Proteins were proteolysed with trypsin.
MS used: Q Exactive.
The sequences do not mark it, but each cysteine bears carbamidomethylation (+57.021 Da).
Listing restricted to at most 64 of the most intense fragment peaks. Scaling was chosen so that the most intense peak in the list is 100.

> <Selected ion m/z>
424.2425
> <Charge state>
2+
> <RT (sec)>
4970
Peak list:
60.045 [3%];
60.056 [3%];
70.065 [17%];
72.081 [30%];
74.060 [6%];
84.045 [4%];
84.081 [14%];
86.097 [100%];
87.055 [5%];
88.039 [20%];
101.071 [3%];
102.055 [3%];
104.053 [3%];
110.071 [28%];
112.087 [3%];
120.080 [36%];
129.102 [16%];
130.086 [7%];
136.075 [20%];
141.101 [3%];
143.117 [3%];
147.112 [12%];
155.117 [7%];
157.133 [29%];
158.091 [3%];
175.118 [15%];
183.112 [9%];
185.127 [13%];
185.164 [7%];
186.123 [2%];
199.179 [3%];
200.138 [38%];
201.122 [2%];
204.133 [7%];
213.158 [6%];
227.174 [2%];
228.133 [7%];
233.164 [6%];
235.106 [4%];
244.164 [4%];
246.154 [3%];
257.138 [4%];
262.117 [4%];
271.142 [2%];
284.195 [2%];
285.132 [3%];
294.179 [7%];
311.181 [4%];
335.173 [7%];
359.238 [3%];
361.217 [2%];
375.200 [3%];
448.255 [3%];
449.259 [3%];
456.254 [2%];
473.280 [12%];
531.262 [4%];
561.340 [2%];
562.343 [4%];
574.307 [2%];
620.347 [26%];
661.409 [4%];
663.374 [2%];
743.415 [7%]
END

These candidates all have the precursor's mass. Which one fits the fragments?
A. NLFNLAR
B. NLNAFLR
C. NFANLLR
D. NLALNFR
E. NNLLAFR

The answer is A, NLFNLAR. Looking at matched b and y ions, we get 7 for A, 3 for B, 2 for C, 3 for D and 1 for E.

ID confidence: 0.99
Annotation: 175.118 -> y1, 246.154 -> y2, 359.238 -> y3, 473.280 -> y4, 620.347 -> y5, 228.133 -> b2, 375.200 -> b3, 158.091 -> y1-NH3, 456.254 -> y4-NH3, 87.055 -> a1, 200.138 -> a2, 262.117 -> int FN, 86.097 -> immonium L/I, 112.087 -> immonium R-NH3, 120.080 -> immonium F
Likely interfering peptide: ALVLIMGK, charge 2, m/z 422.77; its peaks: 147.112 -> y1, 185.127 -> b2, 204.133 -> y2, 284.195 -> b3, 335.173 -> y3, 448.255 -> y4, 561.340 -> y5